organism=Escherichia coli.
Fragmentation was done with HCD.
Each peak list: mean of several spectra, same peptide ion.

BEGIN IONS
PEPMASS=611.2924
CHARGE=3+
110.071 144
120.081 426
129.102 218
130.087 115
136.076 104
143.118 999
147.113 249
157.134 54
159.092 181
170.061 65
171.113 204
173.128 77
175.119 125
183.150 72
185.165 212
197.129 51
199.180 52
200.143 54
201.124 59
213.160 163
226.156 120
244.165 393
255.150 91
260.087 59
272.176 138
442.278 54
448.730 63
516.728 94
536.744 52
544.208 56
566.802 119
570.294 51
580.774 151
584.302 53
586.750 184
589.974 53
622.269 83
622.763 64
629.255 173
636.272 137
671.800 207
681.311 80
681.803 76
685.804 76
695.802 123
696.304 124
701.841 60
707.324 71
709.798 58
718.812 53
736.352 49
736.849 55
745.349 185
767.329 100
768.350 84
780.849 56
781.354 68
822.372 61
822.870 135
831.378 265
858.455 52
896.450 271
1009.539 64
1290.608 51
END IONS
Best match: AVGDSLEAQQYGIAFPK + a potassium ion in place of a proton (+37.956 Da) (site open) (65%); else AINMM[+15.9949]SRLEHVEEEK (10%)
More than one sequence is compatible with the scan.
Labelled peaks (top candidate): 580.774 (y10++), 701.841 (y12++), 745.349 (y13++), 831.378 (y15++), 171.113 (b2), 536.744 (y9-NH3++), 636.272 (y11-H2O++), 736.352 (y13-H2O++), 736.849 (y13-NH3++), 822.372 (y15-H2O++), 822.870 (y15-NH3++), 143.118 (a2), 200.143 (a3), 260.087 (GDS internal), 120.081 (imm(F)), 136.076 (imm(Y))